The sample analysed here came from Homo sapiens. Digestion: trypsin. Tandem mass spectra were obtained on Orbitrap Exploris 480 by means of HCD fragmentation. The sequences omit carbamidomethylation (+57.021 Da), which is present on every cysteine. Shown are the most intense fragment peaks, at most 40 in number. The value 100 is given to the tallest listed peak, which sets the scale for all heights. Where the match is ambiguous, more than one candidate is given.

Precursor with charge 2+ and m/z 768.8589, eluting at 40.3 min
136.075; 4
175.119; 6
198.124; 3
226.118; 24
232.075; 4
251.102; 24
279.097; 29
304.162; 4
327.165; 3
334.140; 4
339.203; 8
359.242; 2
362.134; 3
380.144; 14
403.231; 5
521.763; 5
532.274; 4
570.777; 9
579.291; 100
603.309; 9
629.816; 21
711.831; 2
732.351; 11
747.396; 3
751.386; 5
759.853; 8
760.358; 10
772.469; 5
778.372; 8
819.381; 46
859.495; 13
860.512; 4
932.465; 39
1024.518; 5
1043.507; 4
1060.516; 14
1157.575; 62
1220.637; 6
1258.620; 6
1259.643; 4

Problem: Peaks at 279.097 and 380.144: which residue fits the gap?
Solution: Gap: 101.047 | Match: threonine (T) | Residue mass: 101.048

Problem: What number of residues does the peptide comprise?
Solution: 13 residues long.

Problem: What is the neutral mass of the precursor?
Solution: With 1.00728 as the proton mass, (m/z − 1.00728) × 2 = 1535.703 Da.

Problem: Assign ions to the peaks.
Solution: 579.29 (y10 2+) | 1157.58 (y10) | 819.38 (y7) | 932.47 (y8) | 279.10 (b2) | 251.10 (a2) | 226.12 (internal PQ) | 629.82 (y11 2+) | 1060.52 (y9) | 380.14 (b3) | 732.35 (y6) | 760.36 (precursor-H2O 2+ isotope) | 603.31 (y5) | 570.78 (y10-NH3 2+) | 759.85 (precursor-H2O 2+) | 339.20 (internal PQL) | 175.12 (y1) | 1258.62 (y11) | 403.23 (y3) | 521.76 (y9-H2O 2+) | 532.27 (y4) | 1043.51 (y9-NH3) | 136.08 (Y immonium) | 304.16 (y2) | 327.17 (internal TPQ) | 362.13 (b3-H2O) | 198.12 (internal PQ-CO)

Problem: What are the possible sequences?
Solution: N(deam)YTPQLSEAEVER
Confidence in the match: probable
Runners-up: none close

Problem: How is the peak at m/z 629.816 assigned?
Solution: The ion at m/z 629.816 is y11 2+, corresponding to the last 11 residues (TPQLSEAEVER), charge 2+.